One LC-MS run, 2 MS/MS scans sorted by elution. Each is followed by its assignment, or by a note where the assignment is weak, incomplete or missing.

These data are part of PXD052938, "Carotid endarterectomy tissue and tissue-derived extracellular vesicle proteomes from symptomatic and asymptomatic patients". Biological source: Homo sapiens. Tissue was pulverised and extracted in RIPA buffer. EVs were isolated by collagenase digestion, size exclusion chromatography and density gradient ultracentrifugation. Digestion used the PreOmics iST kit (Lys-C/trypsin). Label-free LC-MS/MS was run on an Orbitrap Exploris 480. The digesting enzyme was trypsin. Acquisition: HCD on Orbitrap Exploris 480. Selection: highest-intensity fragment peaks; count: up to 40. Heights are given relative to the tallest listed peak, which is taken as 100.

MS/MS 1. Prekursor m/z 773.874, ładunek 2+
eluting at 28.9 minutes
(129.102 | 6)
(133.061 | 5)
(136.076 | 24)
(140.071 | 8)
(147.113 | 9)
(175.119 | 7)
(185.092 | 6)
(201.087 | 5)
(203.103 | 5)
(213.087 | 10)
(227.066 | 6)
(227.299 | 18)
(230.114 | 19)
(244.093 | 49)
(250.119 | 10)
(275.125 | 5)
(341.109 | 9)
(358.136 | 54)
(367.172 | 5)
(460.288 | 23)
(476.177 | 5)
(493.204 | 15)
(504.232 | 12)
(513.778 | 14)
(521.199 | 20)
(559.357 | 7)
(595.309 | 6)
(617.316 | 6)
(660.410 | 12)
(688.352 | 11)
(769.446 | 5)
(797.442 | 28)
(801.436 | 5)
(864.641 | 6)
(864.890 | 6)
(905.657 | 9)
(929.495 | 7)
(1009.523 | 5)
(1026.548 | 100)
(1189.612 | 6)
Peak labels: none made
Top candidate: unassigned

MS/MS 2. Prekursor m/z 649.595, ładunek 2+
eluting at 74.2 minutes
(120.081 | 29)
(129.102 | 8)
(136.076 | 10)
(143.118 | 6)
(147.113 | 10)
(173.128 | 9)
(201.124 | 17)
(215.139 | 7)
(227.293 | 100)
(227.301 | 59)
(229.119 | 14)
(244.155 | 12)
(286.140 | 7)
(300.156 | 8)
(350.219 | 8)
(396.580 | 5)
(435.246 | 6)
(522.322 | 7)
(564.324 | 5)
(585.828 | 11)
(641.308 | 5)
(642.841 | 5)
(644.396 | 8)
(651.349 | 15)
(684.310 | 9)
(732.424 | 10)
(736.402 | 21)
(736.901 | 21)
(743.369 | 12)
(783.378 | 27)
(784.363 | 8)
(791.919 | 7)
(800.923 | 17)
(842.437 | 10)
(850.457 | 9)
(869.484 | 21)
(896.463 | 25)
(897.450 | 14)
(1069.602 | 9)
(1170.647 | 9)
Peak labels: none made
Top candidate: no peptide assigned